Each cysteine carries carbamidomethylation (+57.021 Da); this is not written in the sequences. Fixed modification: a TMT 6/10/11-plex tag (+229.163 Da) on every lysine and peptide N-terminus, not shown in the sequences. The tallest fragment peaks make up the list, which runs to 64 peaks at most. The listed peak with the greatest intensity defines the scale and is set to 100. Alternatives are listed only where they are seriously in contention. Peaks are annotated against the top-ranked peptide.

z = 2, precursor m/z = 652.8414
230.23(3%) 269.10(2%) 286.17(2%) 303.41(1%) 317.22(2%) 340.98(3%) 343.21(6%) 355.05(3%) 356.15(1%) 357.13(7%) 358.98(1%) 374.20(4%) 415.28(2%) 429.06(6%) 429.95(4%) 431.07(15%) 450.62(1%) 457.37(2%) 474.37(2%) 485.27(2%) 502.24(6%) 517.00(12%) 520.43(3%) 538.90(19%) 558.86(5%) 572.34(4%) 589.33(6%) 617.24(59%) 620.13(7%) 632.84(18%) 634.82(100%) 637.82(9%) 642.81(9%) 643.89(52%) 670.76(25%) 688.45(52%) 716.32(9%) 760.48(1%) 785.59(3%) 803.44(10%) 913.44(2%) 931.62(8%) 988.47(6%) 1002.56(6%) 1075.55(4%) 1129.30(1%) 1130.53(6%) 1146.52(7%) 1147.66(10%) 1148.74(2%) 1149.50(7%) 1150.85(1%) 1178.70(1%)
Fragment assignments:
688.45	y6
988.47	y9
617.24	b4
716.32	b5
1002.56	b8
1130.53	b9
572.34	y5-NH3
803.44	y7 or b6
643.89	prec-H2O++
Possible identities:
1. SGQDVSQAQR (0.99)
Molecular formula: C49[13C]4H90N17[15N]O20
Explained intensity: 38%
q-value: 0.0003
Order taken from the database: G2-D4, S6-A8

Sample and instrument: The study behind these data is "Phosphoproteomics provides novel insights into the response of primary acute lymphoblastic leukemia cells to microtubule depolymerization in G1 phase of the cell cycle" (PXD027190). Species sampled: Homo sapiens. The study asks which protein expression and phosphorylation changes follow microtubule depolymerization by vincristine in G1-phase primary acute lymphoblastic leukemia cells. Elutriated G1 cells were treated with vehicle or vincristine for 12 h, with or without palbociclib pretreatment to block death induction, in biological triplicate and measured by TMT-multiplexed phosphoproteomics and total proteomics. Conditions of this sample: strain: ALL-5 primary acute lymphoblastic leukemia cells; material: cells (G1 phase, elutriated); health: acute lymphoblastic leukemia; medium: Iscove's Modified Dulbecco's Medium with supplements; extract: phosphopeptide enriched (TiO2 and Fe-NTA). Digestion protease: trypsin. MS used: Orbitrap Fusion Lumos. Fragments were measured at unit resolution, so match them within 0.5 m/z.